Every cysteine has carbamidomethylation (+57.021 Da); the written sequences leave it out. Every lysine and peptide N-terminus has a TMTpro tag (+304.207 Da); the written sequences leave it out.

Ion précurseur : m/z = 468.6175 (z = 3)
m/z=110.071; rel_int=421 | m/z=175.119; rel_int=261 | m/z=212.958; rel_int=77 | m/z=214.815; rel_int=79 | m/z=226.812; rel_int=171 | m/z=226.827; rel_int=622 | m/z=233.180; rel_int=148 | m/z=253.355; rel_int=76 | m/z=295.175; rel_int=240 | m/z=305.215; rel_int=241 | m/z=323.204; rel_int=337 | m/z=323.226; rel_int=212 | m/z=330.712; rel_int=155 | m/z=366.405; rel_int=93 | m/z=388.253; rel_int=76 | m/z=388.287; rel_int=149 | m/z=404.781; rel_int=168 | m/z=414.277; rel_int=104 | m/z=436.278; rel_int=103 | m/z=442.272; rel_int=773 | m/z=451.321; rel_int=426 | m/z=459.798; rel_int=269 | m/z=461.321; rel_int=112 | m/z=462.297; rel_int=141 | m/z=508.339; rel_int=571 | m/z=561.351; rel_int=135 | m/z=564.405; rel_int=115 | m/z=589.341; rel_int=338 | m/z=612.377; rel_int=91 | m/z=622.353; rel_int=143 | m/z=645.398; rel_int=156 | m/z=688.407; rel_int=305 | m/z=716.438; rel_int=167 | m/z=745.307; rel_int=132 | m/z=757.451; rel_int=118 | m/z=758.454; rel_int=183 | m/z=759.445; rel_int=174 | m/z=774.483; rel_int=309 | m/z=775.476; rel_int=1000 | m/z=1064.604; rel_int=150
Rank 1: HFVAHGK, very strong, 99%
Formula: C53[13C]14H104N14[15N]4O14
Mass error: -1.7 ppm
Bonds covered: 6 of 6
Residues whose order the peaks leave open: none
Peak labels:
110.071: imm. H
295.175: b2²⁺
305.215: cleaved tag
323.204: y3²⁺
414.277: a1
442.272: b1
451.321: y1
508.339: y2
561.351: a2
589.341: b2
645.398: y3
688.407: b3
716.438: y4
759.445: b4

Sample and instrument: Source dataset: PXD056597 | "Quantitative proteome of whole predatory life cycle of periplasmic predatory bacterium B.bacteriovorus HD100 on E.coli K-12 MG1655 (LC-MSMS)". The sample was obtained from Bdellovibrio bacteriovorus HD100. Experimental condition: strain: HD100 and K-12 MG1655; material: cell pellet; genotype: wild type; medium: Ca/HEPES buffer. The enzyme used for digestion was trypsin. Acquisition instrument: Orbitrap Fusion Lumos.